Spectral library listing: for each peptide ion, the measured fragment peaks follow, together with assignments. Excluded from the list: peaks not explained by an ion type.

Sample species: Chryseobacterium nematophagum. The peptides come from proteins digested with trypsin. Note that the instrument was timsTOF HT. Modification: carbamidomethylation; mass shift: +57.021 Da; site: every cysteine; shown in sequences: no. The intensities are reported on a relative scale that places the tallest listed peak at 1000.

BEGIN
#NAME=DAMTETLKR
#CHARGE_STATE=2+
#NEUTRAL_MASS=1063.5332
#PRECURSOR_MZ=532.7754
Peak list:
(303.2159, 30) = y2
(318.1128, 44) = b3
(401.1521, 27) = b4-H2O
(416.3022, 48) = y3
(419.1611, 27) = b4
(500.3169, 12) = y4-NH3
(517.3466, 188) = y4
(628.3784, 24) = y5-H2O
(629.3608, 21) = y5-NH3
(646.3897, 445) = y5
(729.4232, 107) = y6-H2O
(730.4112, 39) = y6-NH3
(744.3202, 11) = b7-H2O
(747.4374, 1000) = y6
(860.4656, 82) = y7-H2O
(878.4775, 592) = y7
(931.5042, 32) = y8-H2O
(949.5109, 60) = y8
(1064.5442, 654) = prec
END
Confidence: very high

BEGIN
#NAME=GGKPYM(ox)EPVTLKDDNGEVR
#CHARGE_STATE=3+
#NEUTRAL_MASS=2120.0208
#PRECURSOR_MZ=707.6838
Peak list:
(466.7286, 18) = y8^2
(473.2040, 16) = int. M(ox)EPV
(537.2058, 29) = int. PYM(ox)E
(573.7920, 19) = y10^2
(574.3043, 15) = y5
(671.8560, 30) = y12^2
(689.3171, 21) = y6
(716.8581, 13) = b13^2
(733.3237, 22) = int. PYM(ox)EPV
(761.3328, 20) = b7-H2O
(779.3411, 23) = b7
(804.3519, 110) = y7
(932.4485, 107) = y8
(947.4697, 13) = a9
(975.4570, 17) = b9
(1045.5190, 19) = y9
(1076.5088, 44) = b10
(1146.5748, 56) = y10
(1342.6981, 114) = y12
(1471.7378, 21) = y13
(1618.7742, 29) = y14
(1717.8470, 12) = y15-CH4SO
(1718.8014, 13) = b16
(1781.8459, 19) = y15
(1814.8970, 83) = y16-CH4SO
(1878.8932, 471) = y16
(2006.9917, 44) = y17
(2121.0344, 1000) = prec
END
Confidence: very high